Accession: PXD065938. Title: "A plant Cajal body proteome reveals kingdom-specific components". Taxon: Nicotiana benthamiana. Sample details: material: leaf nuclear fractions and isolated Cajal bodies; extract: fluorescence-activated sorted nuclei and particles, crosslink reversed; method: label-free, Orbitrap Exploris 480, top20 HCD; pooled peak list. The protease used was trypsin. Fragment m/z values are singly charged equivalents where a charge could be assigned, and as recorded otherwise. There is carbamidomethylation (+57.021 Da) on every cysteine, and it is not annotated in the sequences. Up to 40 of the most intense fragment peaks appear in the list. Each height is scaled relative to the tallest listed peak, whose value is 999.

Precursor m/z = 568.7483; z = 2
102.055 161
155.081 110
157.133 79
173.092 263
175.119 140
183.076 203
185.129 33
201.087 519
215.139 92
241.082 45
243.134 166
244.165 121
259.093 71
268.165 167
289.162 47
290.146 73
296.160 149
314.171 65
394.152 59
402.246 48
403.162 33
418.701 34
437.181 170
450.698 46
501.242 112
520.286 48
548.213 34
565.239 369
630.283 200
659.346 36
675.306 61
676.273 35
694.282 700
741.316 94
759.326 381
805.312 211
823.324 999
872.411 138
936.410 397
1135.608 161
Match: EAIQ[Deamidated]EQM[Oxidation]DR - high, 99%
Modifications: deamidation on Q4 and oxidation on M7
Theoretical neutral mass: 1135.4816 Da
Precursor mass error: +0.4 ppm
Bonds covered: 7 of 8
Measured neutral mass: 1135.482 Da
Ions assigned: 175.119 is y1 +R | 290.146 is y2 +D | 437.181 is y3 +M[Oxidation] | 565.239 is y4 +Q | 694.282 is y5 +E | 823.324 is y6 +Q[Deamidated] | 936.410 is y7 +I | 201.087 is b2 +EA | 314.171 is b3 +I | 501.242 is y4-CH4SO | 548.213 is y4-NH3 | 630.283 is y5-CH4SO | 676.273 is y5-H2O | 759.326 is y6-CH4SO | 805.312 is y6-H2O | 403.162 is y6-H2O++ | 872.411 is y7-CH4SO | 183.076 is b2-H2O | 296.160 is b3-H2O | 102.055 is a1 | 173.092 is a2 | 157.133 is internal AI-CO | 185.129 is internal AI | 215.139 is internal IQ[Deamidated]-CO | 241.082 is internal Q[Deamidated]E-H2O | 243.134 is internal IQ[Deamidated] | 259.093 is internal Q[Deamidated]E